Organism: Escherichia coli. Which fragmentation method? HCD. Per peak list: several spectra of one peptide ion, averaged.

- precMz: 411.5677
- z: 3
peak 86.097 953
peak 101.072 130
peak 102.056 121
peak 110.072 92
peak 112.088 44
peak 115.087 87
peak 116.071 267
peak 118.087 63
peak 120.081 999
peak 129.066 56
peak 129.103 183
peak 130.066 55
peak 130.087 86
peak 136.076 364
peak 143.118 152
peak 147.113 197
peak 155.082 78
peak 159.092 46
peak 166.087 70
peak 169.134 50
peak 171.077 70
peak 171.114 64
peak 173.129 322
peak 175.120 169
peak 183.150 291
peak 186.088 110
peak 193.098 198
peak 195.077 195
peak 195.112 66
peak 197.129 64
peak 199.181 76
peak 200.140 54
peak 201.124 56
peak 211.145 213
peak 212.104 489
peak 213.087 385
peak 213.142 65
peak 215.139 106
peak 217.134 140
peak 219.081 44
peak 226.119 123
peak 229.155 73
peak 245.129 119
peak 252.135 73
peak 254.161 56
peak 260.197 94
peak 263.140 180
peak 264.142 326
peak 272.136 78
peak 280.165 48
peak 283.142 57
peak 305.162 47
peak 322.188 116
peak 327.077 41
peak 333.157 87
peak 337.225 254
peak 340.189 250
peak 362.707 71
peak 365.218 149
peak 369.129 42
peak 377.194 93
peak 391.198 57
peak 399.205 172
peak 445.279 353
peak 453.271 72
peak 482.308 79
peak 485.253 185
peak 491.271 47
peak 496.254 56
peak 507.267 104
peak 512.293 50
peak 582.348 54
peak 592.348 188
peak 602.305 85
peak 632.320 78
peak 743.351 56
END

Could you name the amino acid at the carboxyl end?
Residue: lysine (K).

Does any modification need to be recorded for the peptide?
No modifications to list.

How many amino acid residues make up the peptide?
11 residues.

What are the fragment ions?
{"y1": 147.113, "y2": 260.197, "y4": 445.279, "y5": 592.348, "b2": 211.145, "b3": 340.189, "b4": 453.271, "y1-H2O": 129.103, "y1-NH3": 130.087, "a2": 183.150, "FGQ internal": 333.157, "Imm-L/I": 86.097, "Imm-Q": 101.072, "Imm-E": 102.056, "Imm-F": 120.081}

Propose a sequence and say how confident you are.
PLEISTFGQLK (99%)

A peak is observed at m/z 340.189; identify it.
mz=340.189; ion=b3; description=the first 3 residues (PLE), charge 1+